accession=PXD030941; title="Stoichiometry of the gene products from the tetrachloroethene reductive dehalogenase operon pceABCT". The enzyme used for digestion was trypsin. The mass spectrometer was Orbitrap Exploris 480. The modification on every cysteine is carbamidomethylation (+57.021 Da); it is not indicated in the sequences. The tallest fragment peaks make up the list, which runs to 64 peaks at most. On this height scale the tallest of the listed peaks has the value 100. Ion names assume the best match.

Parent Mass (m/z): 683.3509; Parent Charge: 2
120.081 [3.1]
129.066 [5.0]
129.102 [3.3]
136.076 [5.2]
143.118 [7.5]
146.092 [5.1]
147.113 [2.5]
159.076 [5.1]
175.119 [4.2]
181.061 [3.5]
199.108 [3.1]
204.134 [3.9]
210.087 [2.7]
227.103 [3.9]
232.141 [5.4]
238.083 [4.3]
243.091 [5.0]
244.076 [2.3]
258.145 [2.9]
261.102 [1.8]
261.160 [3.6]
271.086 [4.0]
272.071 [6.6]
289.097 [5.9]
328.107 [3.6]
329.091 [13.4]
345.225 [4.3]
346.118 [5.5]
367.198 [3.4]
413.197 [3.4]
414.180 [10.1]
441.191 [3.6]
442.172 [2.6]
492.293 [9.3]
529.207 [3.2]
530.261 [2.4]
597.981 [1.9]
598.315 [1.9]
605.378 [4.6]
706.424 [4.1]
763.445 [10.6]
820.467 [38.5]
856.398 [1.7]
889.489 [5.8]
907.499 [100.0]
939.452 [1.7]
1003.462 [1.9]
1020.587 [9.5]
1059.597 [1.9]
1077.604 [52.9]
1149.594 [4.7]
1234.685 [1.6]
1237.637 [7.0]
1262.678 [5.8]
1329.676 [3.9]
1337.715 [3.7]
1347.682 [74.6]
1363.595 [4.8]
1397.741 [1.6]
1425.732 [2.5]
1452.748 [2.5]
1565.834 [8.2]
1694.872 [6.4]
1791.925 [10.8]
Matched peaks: y1 at 175.119, y2 at 232.141, y3 at 345.225, y4 at 492.293, y5 at 605.378, y6 at 706.424, y7 at 763.445, y8 at 820.467, y9 at 907.499, y10 at 1020.587, y11 at 1077.604, y12 at 1237.637, b2 at 289.097, b3 at 346.118, y9-H2O at 889.489, y11-H2O at 1059.597, b2-H2O at 271.086, b2-NH3 at 272.071, b3-H2O at 328.107, b3-NH3 at 329.091, b4-H2O at 441.191, b4-NH3 at 442.172, b5-NH3 at 529.207, b9-H2O at 856.398, b10-H2O at 1003.462, a2 at 261.102, int(GT) at 159.076, int(GIS) at 258.145, int(IF) at 261.160, F immonium at 120.081
First choice: QCGISGGTIFLGR, probability 99%
Bond coverage: 12 of 12; Neutral mass: 1364.687 Da